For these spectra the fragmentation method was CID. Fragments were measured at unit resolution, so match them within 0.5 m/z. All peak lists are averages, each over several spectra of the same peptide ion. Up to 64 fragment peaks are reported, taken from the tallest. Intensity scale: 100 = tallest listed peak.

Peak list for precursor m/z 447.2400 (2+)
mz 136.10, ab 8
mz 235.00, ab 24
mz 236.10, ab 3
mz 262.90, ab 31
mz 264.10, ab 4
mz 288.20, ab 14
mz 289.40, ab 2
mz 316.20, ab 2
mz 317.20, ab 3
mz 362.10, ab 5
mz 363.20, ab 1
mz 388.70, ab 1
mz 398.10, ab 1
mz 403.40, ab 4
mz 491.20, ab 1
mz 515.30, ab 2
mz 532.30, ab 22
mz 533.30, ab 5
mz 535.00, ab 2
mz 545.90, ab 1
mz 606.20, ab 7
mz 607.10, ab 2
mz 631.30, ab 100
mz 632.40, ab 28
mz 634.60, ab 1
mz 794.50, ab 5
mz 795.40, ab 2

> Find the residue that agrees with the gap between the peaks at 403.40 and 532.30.
Gap of 128.90 observed, consistent with residue mass 129.04 for glutamate (E).

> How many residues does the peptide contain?
7 amino acid residues.

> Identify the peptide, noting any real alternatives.
VYVEDLR 99%

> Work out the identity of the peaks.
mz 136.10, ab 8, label immonium Y
mz 235.00, ab 24, label a2
mz 236.10, ab 3, label ?
mz 262.90, ab 31, label b2
mz 264.10, ab 4, label ?
mz 288.20, ab 14, label y2
mz 289.40, ab 2, label ?
mz 316.20, ab 2, label ?
mz 317.20, ab 3, label ?
mz 362.10, ab 5, label b3
mz 363.20, ab 1, label b3 13C
mz 388.70, ab 1, label ?
mz 398.10, ab 1, label ?
mz 403.40, ab 4, label y3
mz 491.20, ab 1, label b4
mz 515.30, ab 2, label y4-NH3
mz 532.30, ab 22, label y4
mz 533.30, ab 5, label y4 13C
mz 535.00, ab 2, label ?
mz 545.90, ab 1, label ?
mz 606.20, ab 7, label b5
mz 607.10, ab 2, label b5 13C
mz 631.30, ab 100, label y5
mz 632.40, ab 28, label y5 13C
mz 634.60, ab 1, label ?
mz 794.50, ab 5, label y6
mz 795.40, ab 2, label y6 13C

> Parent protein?
Argininosuccinate synthase (arg12, O94354), residues 60 to 66.